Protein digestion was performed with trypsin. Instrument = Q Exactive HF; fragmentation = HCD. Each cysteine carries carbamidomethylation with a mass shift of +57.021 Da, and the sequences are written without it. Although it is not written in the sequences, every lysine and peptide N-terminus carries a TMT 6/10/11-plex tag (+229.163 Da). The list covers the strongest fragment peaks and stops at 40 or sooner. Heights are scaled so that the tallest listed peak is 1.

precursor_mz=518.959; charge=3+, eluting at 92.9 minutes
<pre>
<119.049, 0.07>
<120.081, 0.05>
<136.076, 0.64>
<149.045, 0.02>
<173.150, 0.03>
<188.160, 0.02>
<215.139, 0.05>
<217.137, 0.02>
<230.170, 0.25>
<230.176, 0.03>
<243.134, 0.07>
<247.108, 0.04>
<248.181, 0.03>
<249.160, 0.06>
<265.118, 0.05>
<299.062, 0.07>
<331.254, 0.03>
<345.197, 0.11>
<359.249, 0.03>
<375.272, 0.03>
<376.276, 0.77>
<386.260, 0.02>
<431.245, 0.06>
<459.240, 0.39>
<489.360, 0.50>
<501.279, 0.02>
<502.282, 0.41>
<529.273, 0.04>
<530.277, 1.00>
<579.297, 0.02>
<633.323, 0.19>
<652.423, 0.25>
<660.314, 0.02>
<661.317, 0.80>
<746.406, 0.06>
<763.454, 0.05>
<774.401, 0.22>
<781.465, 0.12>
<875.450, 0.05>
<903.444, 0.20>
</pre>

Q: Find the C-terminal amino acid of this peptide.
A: The residue is lysine (K).

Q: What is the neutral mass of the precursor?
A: Multiplying (m/z − 1.00728) by 3 gives a neutral mass of 1553.855 Da.

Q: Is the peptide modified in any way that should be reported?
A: Modifications to report: none.

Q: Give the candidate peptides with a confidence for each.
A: DNAMLEYLK (confidence 99%)

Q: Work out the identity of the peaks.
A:
| m/z | ion |
|---|---|
| 376.276 | y1 |
| 489.360 | y2 |
| 652.423 | y3 |
| 781.465 | y4 |
| 345.197 | b1 |
| 459.240 | b2 |
| 530.277 | b3 |
| 661.317 | b4 |
| 774.401 | b5 |
| 903.444 | b6 |
| 359.249 | y1-NH3 |
| 763.454 | y4-H2O |
| 431.245 | a2 |
| 502.282 | a3 |
| 633.323 | a4 |
| 746.406 | a5 |
| 875.450 | a6 |
| 215.139 | internal LE-CO |
| 243.134 | internal LE |
| 136.076 | Imm-Y |
| 230.170 | whole tag |

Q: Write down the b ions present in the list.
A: b1, b2, b3, b4, b5 and b6.